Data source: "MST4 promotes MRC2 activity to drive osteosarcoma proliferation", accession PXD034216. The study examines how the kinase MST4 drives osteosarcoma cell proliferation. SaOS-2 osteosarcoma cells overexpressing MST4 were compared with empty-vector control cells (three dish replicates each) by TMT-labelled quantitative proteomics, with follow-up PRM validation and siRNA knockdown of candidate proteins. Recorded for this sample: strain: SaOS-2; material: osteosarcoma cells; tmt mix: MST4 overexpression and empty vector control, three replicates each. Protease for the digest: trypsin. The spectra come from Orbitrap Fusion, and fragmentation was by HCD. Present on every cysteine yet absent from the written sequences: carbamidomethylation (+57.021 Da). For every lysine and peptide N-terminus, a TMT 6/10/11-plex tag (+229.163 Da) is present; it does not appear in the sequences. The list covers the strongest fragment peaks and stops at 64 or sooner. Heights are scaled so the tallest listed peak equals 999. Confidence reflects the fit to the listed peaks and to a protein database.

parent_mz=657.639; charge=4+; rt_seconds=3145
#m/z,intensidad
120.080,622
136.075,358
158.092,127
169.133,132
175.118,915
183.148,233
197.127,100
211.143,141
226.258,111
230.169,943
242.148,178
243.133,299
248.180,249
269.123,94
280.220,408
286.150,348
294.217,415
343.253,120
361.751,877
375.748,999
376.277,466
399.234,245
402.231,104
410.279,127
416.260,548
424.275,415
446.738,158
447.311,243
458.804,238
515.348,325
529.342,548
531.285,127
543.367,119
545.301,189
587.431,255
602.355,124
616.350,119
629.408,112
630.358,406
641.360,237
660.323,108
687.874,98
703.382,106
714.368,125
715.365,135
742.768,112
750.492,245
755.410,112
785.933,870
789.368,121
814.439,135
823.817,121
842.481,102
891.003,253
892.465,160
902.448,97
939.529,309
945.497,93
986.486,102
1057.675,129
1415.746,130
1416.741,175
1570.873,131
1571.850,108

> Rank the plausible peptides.
  KYPPLPVDKLEEEINR: very high, 99%

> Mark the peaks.
136.075 imm. Y
158.092 y1-NH3
169.133 int. PV-CO
175.118 y1
183.148 int. PL-CO
197.127 int. PV
211.143 int. PL
230.169 intact tag
243.133 int. LE
294.217 b1++
375.748 b2++
424.275 b3++
529.342 b5++
531.285 y4
587.431 b1
630.358 y8++
660.323 y5
687.874 y9++
742.768 b13+++
750.492 b2
785.933 y11++
789.368 y6
842.481 y12++
891.003 y13++
902.448 y7
939.529 y14++
1057.675 b5
1570.873 y11

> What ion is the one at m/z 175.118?
What appears at m/z 175.118 is y1, namely the last residue (R), charge 1+.

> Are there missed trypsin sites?
missed=2; after K1 and K9.

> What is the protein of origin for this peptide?
Receptor-type tyrosine-protein phosphatase alpha (PTPRA, P18433), residues 217 to 232.

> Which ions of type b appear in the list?
b1, b2, b3, b5 and b13.